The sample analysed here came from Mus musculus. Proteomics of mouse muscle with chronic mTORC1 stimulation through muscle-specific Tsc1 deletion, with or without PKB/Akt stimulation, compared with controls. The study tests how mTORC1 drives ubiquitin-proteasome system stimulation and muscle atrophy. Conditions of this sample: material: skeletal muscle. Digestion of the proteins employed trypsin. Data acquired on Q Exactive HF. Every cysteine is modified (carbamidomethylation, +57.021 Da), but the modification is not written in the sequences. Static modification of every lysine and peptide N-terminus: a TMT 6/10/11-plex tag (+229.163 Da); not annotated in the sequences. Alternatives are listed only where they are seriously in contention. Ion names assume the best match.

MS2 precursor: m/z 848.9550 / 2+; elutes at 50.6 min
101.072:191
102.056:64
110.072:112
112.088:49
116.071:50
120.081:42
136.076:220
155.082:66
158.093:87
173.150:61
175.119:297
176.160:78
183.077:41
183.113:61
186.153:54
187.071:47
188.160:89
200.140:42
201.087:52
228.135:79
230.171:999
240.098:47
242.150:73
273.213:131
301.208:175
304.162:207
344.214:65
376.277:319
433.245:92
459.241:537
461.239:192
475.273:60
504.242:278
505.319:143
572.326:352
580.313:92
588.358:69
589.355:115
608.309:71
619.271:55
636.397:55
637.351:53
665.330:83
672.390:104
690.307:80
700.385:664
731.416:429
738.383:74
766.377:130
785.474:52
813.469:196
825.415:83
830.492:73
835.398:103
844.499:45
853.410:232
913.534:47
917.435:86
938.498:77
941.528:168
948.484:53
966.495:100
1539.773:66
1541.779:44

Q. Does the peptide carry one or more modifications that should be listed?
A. The answer is no.

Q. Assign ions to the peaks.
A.
tag ion	230.171
y4	731.416
y1	376.277
b6	853.410
b2	461.239
b1	301.208
y2	505.319
a1	273.213
b5	766.377
b6-H2O	835.398
b7	966.495
a2	433.245
a3	580.313
a6	825.415
b4	665.330
a7	938.498
a5	738.383
b3	608.309
imm E	102.056
b7-H2O	948.484
y5	844.499
imm F	120.081

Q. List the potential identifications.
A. ACFGTSLPEEK (prob. 99%)

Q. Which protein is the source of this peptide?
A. Succinate dehydrogenase assembly factor 3, mitochondrial (Sdhaf3, Q8BQU3), residues 79 to 89.

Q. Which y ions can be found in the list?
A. y1, y2, y4 and y5.

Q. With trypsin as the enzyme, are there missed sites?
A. Zero missed sites.

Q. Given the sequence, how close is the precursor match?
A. Calculated m/z 848.9527 implies an error of +2.8 ppm.